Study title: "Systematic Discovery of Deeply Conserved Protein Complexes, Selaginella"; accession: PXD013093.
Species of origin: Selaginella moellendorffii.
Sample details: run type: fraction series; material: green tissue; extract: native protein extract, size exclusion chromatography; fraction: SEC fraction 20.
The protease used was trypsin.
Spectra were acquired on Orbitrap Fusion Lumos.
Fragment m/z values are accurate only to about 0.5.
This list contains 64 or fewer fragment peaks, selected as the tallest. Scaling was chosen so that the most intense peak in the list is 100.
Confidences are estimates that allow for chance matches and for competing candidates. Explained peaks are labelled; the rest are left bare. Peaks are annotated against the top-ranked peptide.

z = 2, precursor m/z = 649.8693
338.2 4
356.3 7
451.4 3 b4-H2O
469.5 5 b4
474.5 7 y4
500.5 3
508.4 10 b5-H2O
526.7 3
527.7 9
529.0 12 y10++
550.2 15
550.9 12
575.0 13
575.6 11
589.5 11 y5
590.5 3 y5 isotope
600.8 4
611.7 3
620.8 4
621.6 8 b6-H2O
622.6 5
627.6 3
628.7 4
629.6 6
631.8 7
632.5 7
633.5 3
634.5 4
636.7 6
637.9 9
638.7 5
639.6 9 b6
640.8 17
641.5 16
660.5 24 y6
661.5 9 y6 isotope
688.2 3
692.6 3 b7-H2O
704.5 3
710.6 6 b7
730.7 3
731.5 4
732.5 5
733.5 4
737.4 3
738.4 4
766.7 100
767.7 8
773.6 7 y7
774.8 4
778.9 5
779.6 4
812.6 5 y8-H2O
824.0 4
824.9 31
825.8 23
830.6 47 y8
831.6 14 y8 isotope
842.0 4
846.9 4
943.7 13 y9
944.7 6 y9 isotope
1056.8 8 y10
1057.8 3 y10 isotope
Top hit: EILLGLADGLER, probability 0.99
Precursor error: -0.1 ppm | Matched intensity: 35% | Bond coverage: 7 of 11 | Residues whose order the peaks leave open: E1-I2, G9-R12